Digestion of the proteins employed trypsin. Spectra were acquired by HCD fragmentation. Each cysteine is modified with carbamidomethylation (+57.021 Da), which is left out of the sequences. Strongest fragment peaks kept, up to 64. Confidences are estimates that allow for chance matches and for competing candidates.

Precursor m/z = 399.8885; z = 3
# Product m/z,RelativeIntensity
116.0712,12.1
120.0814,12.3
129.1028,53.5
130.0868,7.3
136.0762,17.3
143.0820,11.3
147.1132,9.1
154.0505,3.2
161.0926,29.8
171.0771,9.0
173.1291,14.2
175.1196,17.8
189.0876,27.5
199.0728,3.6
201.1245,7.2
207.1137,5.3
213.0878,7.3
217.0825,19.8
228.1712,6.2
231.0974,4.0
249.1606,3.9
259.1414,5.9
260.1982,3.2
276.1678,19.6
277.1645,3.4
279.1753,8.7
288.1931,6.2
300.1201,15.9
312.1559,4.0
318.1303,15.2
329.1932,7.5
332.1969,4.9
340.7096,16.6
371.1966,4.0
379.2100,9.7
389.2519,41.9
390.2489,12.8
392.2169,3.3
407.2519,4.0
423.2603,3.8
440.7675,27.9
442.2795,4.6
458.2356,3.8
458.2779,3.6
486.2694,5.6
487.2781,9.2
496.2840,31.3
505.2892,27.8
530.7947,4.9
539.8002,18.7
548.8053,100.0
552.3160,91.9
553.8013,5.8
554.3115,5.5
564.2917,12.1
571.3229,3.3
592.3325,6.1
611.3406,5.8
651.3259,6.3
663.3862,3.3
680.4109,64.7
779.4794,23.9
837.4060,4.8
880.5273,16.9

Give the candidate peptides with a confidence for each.
* TSETVKYLTR, probability 99%

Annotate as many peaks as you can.
immonium Y 136.0762
a2 161.0926
b2-H2O 171.0771
internal TV-CO 173.1291
y1 175.1196
b2 189.0876
internal SE-H2O 199.0728
internal TV 201.1245
internal ET-H2O 213.0878
internal SE 217.0825
internal VK 228.1712
internal ET 231.0974
y2-NH3 259.1414
y2 276.1678
b3-H2O 300.1201
b3 318.1303
y5-NH3++ 332.1969
y5++ 340.7096
y3 389.2519
y7++ 440.7675
y8-H2O++ 496.2840
y8++ 505.2892
y9-H2O++ 539.8002
y9++ 548.8053
y4 552.3160
y5-NH3 663.3862
y5 680.4109
y6 779.4794
y7 880.5273

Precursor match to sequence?
Against the calculated m/z of 399.8873, the error is +3.0 ppm.